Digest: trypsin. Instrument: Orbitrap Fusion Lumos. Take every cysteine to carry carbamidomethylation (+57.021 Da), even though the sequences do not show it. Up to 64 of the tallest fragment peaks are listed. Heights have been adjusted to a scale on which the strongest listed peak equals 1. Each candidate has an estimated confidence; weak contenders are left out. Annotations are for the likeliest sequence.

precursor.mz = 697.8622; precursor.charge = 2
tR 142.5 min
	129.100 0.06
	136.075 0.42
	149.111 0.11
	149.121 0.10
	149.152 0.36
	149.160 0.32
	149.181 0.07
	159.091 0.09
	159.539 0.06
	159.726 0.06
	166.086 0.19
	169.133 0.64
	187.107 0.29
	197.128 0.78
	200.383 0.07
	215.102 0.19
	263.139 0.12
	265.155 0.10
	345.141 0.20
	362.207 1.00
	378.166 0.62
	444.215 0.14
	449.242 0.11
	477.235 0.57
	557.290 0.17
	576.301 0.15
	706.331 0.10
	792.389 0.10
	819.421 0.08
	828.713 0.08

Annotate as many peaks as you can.
y1 166.086
y2 265.155
y3 362.207
y7 819.421
b2 215.102
b3 378.166
b4 477.235
b5 576.301
a2 187.107
a4 449.242
internal PV-CO 169.133
internal PV 197.128
internal VY 263.139
internal TDQ 345.141
imm(Y) 136.075

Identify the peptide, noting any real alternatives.
#1 DVYVVTDQIPVF 0.99

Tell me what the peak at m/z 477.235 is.
Ion b4 is the peak at m/z 477.235: the first 4 residues (DVYV), charge 1+.

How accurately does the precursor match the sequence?
Computed m/z 697.8637, giving -2.2 ppm error.